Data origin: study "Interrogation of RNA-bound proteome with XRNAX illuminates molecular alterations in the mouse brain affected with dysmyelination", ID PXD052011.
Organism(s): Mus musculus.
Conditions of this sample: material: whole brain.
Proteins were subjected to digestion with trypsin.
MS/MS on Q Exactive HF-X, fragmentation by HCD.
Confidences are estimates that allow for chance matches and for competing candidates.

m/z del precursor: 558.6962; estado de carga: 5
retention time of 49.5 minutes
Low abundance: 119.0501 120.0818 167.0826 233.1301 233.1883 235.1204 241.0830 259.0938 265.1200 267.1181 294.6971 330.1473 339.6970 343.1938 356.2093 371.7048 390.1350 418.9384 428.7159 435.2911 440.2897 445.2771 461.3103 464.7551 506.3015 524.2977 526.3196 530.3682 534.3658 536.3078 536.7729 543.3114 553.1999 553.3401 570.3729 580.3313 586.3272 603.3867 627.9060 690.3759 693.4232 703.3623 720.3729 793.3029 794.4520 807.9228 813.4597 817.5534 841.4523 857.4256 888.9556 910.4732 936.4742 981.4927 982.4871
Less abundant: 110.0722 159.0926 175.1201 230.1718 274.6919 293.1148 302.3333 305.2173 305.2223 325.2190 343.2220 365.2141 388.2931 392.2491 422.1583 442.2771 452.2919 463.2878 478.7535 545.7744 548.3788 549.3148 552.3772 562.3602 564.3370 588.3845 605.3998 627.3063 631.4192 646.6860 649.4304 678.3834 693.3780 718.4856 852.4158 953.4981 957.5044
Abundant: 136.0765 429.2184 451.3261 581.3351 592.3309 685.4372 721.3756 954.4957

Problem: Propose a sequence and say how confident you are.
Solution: {"[TMTpro]-SAEEMYEEMMHK[TMTpro]PHK[TMTpro]": "near certain, 99%"}

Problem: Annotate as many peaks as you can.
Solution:
immonium Y	136.0765
b4	721.3756
y3	685.4372
y1	451.3261
b3	592.3309
immonium H	110.0722
b2	463.2878
b5	852.4158
y3^2+	343.2220
b1	392.2491
y2	588.3845
whole tag	305.2173
y10^3+	646.6860
y8^3+	549.3148
a4	693.3780
int. YEE	422.1583
a3	564.3370
y2^2+	294.6971
int. EEMY	553.1999
b2-18	445.2771
a2	435.2911
y6^2+	693.4232
int. EEM	390.1350
y5^3+	418.9384
y2-18	570.3729
b4-18	703.3623
y5^2+	627.9060
y7^3+	506.3015

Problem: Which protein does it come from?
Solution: Protein piccolo (Pclo, Q9QYX7), residues 1848 to 1862.

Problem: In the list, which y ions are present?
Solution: y1, y2, y3, y5, y6, y7, y8 and y10.